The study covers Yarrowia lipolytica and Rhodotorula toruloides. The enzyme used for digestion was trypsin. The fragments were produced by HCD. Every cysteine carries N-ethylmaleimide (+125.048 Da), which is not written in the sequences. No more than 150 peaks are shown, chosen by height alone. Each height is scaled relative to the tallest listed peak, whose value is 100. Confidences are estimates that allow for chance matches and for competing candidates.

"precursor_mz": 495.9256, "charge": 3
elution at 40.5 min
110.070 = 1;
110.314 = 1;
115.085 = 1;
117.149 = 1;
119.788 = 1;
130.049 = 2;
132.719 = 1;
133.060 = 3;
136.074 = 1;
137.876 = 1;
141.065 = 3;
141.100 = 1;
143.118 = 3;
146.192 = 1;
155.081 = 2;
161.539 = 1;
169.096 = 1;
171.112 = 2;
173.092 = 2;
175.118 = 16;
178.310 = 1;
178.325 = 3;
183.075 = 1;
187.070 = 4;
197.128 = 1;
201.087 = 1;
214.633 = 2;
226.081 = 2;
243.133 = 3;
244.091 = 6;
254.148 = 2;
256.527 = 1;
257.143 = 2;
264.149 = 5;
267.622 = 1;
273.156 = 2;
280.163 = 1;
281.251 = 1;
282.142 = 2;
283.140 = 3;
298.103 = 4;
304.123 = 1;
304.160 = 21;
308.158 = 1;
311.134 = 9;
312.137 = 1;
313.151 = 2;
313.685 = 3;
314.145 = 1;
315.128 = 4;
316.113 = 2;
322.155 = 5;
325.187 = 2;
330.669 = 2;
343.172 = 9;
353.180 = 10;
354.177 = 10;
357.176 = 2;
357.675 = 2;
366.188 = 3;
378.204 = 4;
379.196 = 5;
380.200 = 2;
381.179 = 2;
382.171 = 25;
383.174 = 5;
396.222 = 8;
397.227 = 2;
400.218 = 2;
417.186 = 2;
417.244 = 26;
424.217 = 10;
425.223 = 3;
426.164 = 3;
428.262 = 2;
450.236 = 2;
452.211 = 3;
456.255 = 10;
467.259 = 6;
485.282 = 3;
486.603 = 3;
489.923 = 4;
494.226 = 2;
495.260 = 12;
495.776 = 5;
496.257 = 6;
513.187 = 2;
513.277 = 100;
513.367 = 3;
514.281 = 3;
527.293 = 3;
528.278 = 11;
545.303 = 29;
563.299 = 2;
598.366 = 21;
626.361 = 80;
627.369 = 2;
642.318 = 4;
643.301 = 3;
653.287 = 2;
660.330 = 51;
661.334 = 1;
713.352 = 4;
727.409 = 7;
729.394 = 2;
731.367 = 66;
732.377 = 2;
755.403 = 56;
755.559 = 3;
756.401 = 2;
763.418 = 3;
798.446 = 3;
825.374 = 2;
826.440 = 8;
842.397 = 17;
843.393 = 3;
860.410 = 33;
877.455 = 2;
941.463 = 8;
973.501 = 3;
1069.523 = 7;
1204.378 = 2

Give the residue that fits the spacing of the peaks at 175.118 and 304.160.
The distance between the peaks is 129.042, which fits the residue mass of glutamate (E), 129.043.

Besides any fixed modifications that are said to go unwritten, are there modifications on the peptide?
No modifications to list.

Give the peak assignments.
175.12 → y1
304.16 → y2
417.24 → y3
545.30 → y4
273.16 → y4++
660.33 → y5
330.67 → y5++
731.37 → y6
366.19 → y6++
860.41 → y7
973.50 → y8
343.17 → b3
456.26 → b4
513.28 → b5
257.14 → b5++
626.36 → b6
313.69 → b6++
755.40 → b7
378.20 → b7++
826.44 → b8
941.46 → b9
1069.52 → b10
400.22 → y3-NH3
527.29 → y4-H2O
528.28 → y4-NH3
264.15 → y4-H2O++
642.32 → y5-H2O
643.30 → y5-NH3
322.16 → y5-NH3++
713.35 → y6-H2O
357.68 → y6-NH3++
842.40 → y7-H2O
563.30 → y10-H2O++
428.26 → a4
485.28 → a5
598.37 → a6
727.41 → a7
798.45 → a8
489.92 → prec-H2O+++
143.12 → internal IG-CO
171.11 → internal IG
173.09 → internal EA-CO
183.08 → internal EA-H2O
187.07 → internal GE
201.09 → internal EA
243.13 → internal EI
244.09 → internal DQ
298.10 → internal EAD-H2O
315.13 → internal ADQ
316.11 → internal EAD
357.18 → internal DQI
514.28 → b5 M+1
627.37 → b6 M+1
661.33 → y5 M+1
732.38 → y6 M+1
756.40 → b7 M+1

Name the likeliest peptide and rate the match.
1. RGEIGLEADQIER - 0.99

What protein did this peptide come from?
BY PROTMAP: gi|342319625|gb|EGU11572.1| Importin [Rhodotorula glutinis ATCC 204091] (FGENESH: predicted gene_6.146, A0A0K3CEL4, Rhodotorula toruloides), residues 398 to 410; the same sequence is also encoded elsewhere (other genes: 3).